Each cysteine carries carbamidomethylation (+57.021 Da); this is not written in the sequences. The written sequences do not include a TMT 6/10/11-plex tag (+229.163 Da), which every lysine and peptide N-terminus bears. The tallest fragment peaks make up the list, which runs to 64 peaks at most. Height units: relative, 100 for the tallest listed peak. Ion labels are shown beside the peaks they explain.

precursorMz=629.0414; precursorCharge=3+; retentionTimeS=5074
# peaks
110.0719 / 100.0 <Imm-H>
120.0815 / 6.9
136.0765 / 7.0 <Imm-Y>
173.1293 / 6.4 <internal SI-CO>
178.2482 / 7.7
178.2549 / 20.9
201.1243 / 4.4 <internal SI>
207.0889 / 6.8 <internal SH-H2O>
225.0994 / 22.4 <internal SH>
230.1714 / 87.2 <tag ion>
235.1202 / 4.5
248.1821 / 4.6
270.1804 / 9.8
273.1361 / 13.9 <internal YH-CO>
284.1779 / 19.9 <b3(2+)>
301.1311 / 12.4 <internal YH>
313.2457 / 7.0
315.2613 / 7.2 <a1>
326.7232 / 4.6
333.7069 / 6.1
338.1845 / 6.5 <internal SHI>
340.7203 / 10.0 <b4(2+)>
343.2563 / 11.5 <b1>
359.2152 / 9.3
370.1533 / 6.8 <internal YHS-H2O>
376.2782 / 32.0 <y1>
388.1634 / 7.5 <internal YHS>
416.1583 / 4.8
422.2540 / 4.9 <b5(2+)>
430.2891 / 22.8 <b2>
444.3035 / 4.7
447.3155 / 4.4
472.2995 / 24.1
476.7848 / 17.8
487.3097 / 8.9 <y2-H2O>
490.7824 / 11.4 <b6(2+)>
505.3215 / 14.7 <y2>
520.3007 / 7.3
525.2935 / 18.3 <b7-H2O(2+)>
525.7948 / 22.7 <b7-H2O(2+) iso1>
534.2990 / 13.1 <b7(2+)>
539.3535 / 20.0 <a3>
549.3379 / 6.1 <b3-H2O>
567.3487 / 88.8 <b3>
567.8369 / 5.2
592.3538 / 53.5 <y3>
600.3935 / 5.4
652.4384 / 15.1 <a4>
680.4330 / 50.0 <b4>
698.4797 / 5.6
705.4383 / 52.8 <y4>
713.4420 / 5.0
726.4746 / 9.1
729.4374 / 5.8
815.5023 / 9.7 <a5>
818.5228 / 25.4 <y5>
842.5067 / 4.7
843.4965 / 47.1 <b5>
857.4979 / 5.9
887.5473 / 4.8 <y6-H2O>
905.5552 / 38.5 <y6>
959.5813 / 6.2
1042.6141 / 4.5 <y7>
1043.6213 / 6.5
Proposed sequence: LSHIYHSILSEK
Reliability: secure
Modifications: only the fixed ones
Formula: C81[13C]8H143N19[15N]2O23
Theoretical neutral mass: 1884.0875 Da
Precursor mass error: +7.9 ppm
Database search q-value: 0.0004
Protein: DegT/DnrJ/EryC1/StrS aminotransferase (Dhaf_1037, B8FZM3)
Protein positions: 269-280
Species: Desulfitobacterium hafniense
Neutral mass: 1884.102 Da
Order taken from the database: none

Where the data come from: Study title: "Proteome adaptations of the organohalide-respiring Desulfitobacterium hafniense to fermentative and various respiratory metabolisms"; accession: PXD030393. Sample: Desulfitobacterium hafniense DCB-2. Recorded for this sample: strain: DCB-2; material: cells; extract: OFF-Gel peptide fraction; fraction: 09. Enzyme used for proteolysis: trypsin. The mass spectrometer used was Orbitrap Fusion Lumos, with HCD as the fragmentation method.